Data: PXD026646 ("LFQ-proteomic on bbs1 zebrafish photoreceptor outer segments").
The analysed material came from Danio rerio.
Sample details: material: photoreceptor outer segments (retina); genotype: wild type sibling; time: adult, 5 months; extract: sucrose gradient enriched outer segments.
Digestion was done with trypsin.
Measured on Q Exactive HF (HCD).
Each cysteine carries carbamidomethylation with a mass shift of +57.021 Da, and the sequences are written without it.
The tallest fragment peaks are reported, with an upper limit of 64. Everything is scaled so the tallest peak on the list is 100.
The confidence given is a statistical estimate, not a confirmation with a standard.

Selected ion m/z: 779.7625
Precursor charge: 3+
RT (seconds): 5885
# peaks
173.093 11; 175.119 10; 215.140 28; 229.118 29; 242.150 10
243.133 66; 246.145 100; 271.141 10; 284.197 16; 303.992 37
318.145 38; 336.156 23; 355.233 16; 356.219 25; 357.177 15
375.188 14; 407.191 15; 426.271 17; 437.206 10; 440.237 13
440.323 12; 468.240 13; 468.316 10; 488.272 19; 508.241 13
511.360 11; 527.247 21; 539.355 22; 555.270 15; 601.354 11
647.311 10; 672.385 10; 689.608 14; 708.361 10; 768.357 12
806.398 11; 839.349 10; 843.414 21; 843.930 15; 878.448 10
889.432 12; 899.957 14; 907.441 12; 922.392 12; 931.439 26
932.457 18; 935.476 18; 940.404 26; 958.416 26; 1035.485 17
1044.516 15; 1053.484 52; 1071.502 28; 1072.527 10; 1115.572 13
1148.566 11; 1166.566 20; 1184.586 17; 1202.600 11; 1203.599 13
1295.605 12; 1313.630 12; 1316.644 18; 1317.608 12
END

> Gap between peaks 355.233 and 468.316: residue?
Gap 113.083: leucine or isoleucine (L/I), residue mass 113.084.

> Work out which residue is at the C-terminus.
R, that is, arginine.

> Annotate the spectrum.
175.119: y1, 242.150: internal GLA, 271.141: internal GGGV, 284.197: b3, 355.233: b4, 440.237: y4, 440.323: a5, 468.316: b5, 511.360: a6, 539.355: b6, 555.270: y5, 708.361: y13++, 806.398: y16-NH3++, 843.414: y17++, 899.957: y18++, 931.439: y8, 935.476: y19++, 1044.516: y9, 1115.572: y10, 1184.586: y11-H2O, 1202.600: y11, 1203.599: y11 iso1, 1316.644: y12

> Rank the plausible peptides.
LGLALAIGGGVVNSALYNVDAGHR
Reliability: 0.99

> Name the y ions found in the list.
y1, y4, y5, y8, y9, y10, y11, y12, y13, y17, y18 and y19.